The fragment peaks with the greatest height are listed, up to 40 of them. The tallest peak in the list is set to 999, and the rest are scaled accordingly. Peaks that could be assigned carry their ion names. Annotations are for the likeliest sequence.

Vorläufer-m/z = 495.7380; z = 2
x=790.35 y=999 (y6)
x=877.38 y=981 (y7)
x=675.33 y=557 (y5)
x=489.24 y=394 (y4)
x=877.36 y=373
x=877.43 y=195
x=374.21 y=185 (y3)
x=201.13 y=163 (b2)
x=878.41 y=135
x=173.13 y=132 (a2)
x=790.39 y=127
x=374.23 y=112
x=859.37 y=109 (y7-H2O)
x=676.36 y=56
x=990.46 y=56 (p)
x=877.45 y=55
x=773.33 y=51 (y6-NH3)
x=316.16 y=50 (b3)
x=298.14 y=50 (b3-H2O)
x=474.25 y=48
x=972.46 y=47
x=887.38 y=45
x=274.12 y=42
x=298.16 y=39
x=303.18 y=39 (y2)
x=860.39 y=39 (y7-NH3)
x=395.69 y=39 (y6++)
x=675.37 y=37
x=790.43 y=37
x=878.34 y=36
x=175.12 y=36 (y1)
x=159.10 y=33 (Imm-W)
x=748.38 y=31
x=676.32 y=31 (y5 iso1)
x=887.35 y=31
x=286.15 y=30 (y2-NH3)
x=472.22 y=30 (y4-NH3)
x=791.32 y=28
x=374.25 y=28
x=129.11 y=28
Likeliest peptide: ISDWDAQR (0.99)
Mods: none | Elemental formula: C42H63N13O15 | Matched intensity: 72% | Cleavages seen: 7 of 7 | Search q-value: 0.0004 | Observed mass: 989.461 Da

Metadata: The study's record names Arabidopsis thaliana and Zea mays. Proteins were subjected to digestion with trypsin. Mass spectrometer used: TripleTOF 5600.